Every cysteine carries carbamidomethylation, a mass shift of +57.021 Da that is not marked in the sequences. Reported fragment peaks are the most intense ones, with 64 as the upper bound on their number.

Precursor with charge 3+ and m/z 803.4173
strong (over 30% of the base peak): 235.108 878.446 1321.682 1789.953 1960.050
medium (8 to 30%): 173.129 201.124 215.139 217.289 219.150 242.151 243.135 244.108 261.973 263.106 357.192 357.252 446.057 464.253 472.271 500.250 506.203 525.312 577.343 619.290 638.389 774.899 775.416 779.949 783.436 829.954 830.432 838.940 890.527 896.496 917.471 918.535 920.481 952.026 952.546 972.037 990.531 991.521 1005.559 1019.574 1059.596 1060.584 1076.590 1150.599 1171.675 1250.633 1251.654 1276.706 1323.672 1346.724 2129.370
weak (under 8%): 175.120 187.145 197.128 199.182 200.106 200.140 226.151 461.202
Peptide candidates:
#1 N[Deamidated]FWGLIQNLATTQHGLLSHEK (prob. 0.98)
Chemical formula: C109H166N30O32
Share of listed intensity explained: 47%
Bond coverage: 11 of 20
Protein: S100 calcium binding protein V2 (s100v2, A3KNW4)
Species: Danio rerio
Order not fixed by the main ion series: N1-F2, N8-L9, T11-Q13, G15-L17, S18-K21
Fragment assignments:
500.250 → y4
783.436 → y7
920.481 → y8
1250.633 → y11
1321.682 → y12
774.899 → y14²⁺
838.940 → y15²⁺
1789.953 → y16
952.026 → y17²⁺
1960.050 → y18
263.106 → b2
506.203 → b4
619.290 → b5
830.432 → y15-NH3²⁺
972.037 → y18-NH3²⁺
235.108 → a2
173.129 → int LS-CO
201.124 → int LS
242.151 → int IQ
244.108 → int WG
357.192 → int WGL

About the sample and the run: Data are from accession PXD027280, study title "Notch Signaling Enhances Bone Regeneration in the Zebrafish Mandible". Origin (species): Danio rerio. Recorded for this sample: material: regenerating mandible tissue. Digested with trypsin. Instrument | Q Exactive HF. Multiply charged fragments may be listed at their singly charged m/z, since the data were charge-deconvoluted.